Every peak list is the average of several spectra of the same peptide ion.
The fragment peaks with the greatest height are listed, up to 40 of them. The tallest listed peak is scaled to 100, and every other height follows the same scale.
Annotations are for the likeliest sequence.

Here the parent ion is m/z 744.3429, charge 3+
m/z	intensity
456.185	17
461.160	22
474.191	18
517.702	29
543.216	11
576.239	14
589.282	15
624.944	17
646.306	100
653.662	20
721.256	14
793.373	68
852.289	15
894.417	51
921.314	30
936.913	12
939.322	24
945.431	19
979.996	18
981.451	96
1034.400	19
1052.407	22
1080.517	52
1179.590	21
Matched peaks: {"b4-H2O": 456.19, "b4": 474.19, "b5-H2O": 543.22, "y5": 589.28, "y6": 646.31, "b6": 721.26, "y7": 793.37, "b7": 852.29, "y8": 894.42, "b8-H2O": 921.31, "b8": 939.32, "y9": 981.45, "b9-H2O": 1034.40, "b9": 1052.41, "y10": 1080.52, "y11": 1179.59}
Leading candidate: EC(+57.02)AISC(+57.02)MSLVVSTFGDGLER - confident, 99%
Elemental formula: C92H151N25O33S3
Calculated mass: 2230.0068 Da
Explained intensity: 79%

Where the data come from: Material from Zea mays was analysed. The experiment used CID for fragmentation.